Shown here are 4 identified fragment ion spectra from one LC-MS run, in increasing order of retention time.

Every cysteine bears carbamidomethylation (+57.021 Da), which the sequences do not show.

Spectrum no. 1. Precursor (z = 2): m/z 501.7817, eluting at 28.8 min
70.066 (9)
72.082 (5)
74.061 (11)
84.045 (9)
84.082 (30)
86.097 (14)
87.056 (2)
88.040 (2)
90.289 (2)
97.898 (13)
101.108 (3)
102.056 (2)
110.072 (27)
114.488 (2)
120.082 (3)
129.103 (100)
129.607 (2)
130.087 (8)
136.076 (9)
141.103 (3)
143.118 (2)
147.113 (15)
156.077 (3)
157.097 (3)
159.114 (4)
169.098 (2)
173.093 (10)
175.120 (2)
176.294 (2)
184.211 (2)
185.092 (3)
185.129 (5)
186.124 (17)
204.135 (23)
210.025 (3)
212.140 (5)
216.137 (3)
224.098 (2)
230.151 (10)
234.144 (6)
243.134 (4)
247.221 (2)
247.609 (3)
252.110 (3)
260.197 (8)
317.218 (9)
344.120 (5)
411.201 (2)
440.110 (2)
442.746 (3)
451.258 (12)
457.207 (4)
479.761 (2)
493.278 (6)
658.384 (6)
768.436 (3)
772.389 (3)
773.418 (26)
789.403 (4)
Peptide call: TKDNNLLGK
Probability correct: 0.90
Alternatives: -
Peak identities: a1+ at 74.061, imm K-NH3 at 84.082, imm L/I at 86.097, imm N at 87.056, imm D at 88.040, imm K at 101.108, y1-H2O+ at 129.103, y1-NH3+ at 130.087, y1+ at 147.113, y2-H2O+ at 186.124, y2+ at 204.135, b2-H2O+ at 212.140, b2+ at 230.151, y3+ at 317.218, internal DNN at 344.120, y8-NH3++ at 442.746, y8++ at 451.258, internal DNNL at 457.207, y6+ at 658.384, y7+ at 773.418

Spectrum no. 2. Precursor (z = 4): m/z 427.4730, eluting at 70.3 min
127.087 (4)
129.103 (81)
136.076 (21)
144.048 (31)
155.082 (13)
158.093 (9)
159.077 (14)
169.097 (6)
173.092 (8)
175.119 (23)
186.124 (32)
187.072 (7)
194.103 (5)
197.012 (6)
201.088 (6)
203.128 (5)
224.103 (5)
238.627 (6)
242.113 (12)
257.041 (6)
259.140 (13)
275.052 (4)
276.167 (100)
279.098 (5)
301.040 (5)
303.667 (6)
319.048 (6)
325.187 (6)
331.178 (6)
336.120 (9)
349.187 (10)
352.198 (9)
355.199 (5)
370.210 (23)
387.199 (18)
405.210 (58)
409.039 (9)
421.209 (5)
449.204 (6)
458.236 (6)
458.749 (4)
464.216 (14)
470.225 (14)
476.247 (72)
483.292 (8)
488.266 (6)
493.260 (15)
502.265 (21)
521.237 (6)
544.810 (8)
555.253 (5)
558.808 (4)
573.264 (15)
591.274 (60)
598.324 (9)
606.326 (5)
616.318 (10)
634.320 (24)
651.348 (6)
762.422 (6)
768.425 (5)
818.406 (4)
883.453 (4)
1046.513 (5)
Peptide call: GKYDGLKPGSLDAETR
Probability correct: 0.99
Alternatives: -
Peak identities: internal PG-CO at 127.087, imm Y at 136.076, internal PG at 155.082, y1-NH3+ at 158.093, internal DA-CO at 159.077, b2-NH3+ at 169.097, internal AE-CO at 173.092, y1+ at 175.119, b2+ at 186.124, internal DA at 187.072, y3-H2O++ at 194.103, internal AE at 201.088, internal PGS-H2O at 224.103, y4++ at 238.627, internal PGS at 242.113, y2-NH3+ at 259.140, y2+ at 276.167, internal YD at 279.098, b3-H2O+ at 331.178, internal YDG at 336.120, b3+ at 349.187, internal PGSL at 355.199, internal KPGS at 370.210, y3-H2O+ at 387.199, y3+ at 405.210, internal YDGL at 449.204, y4-H2O+ at 458.236, b9++ at 458.749, b4+ at 464.216, internal PGSLD at 470.225, y4+ at 476.247, b10-H2O++ at 493.260, b10++ at 502.265, b5+ at 521.237, b11++ at 558.808, y5-H2O+ at 573.264, y5+ at 591.274, a6+ at 606.326, b12++ at 616.318, b6+ at 634.320, b7+ at 762.422

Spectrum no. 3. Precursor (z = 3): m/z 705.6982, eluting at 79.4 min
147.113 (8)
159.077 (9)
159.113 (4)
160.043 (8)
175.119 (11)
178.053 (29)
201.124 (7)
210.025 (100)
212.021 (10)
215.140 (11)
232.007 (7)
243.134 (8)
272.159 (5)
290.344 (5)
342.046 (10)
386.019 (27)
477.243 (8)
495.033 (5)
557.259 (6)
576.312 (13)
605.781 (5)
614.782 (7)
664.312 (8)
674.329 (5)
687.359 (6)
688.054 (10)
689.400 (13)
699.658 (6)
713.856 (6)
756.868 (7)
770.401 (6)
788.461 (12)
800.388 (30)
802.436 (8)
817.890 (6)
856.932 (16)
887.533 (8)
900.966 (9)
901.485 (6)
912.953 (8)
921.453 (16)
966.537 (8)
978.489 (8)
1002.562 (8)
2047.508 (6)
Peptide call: DAKMDKSTVHDVVLVGGSTR
Probability correct: 0.90
Alternatives: -
Peak identities: a2+ at 159.077, y1+ at 175.119, y5+ at 477.243, y6+ at 576.312, b11-H2O++ at 605.781, b11++ at 614.782, b12++ at 664.312, y7+ at 689.400, b13++ at 713.856, b14++ at 770.401, y8+ at 788.461, y9+ at 887.533, y17++ at 900.966, y10+ at 1002.562

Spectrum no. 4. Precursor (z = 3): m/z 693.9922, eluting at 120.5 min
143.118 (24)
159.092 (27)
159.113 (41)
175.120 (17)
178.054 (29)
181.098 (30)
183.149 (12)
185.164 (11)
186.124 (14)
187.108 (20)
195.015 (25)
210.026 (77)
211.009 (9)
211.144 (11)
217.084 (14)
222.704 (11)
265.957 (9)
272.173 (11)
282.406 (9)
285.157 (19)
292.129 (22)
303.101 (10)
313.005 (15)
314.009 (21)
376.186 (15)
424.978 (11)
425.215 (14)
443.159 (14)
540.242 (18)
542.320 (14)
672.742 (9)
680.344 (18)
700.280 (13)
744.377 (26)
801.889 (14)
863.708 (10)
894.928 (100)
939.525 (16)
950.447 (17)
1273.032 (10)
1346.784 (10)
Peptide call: YQWDQGYFQQEIYRR
Probability correct: 0.90
Alternatives: -
Peak identities: imm W at 159.092, y1+ at 175.120, b2+ at 292.129, y10++ at 680.344, y11++ at 744.377, y12++ at 801.889, y13++ at 894.928, y14-NH3++ at 950.447

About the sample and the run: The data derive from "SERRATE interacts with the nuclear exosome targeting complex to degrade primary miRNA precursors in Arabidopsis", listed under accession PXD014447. Organism(s): Arabidopsis thaliana. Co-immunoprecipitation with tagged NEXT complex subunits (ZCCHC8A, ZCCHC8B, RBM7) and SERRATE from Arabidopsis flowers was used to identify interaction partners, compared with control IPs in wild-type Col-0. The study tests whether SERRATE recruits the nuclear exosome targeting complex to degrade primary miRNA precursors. Proteolysis: trypsin. MS instrument: Q Exactive.